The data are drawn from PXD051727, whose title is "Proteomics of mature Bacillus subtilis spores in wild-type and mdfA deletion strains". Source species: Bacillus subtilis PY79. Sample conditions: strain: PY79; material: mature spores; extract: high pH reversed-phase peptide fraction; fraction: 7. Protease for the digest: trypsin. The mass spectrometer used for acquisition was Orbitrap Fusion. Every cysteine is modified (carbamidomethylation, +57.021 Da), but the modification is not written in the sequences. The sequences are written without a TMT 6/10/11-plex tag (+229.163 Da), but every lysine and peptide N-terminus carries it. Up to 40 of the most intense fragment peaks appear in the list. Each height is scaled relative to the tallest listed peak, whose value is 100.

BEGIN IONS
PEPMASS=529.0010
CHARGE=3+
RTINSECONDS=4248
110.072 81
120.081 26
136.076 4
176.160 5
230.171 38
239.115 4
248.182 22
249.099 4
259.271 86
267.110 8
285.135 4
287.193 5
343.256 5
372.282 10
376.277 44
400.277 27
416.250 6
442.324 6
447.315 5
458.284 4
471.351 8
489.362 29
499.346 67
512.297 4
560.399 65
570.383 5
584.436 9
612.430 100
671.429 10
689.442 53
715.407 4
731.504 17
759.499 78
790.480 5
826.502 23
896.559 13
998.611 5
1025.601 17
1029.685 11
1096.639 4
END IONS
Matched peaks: 376.277 y1, 489.362 y2, 560.399 y3, 689.442 y4, 826.502 y5, 287.193 b1, 400.277 b2, 499.346 b3, 612.430 b4, 759.499 b5, 896.559 b6, 1025.601 b7, 1096.639 b8, 671.429 y4-H2O, 372.282 a2, 471.351 a3, 584.436 a4, 731.504 a5, 239.115 int. HE-CO, 249.099 int. HE-H2O, 267.110 int. HE, 285.135 int. FH, 110.072 Imm-H, 120.081 Imm-F, 230.171 cleaved tag
Proposed sequence: GIVLFHEALK, probability 99%
Explained intensity: 81%
Cleavages seen: 9 of 9
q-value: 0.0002
Protein: Uncharacterized protein YojO (yojO, O31849)
Species: Bacillus subtilis
Precursor neutral mass: 1583.981 Da
Order not shown by the fragments: none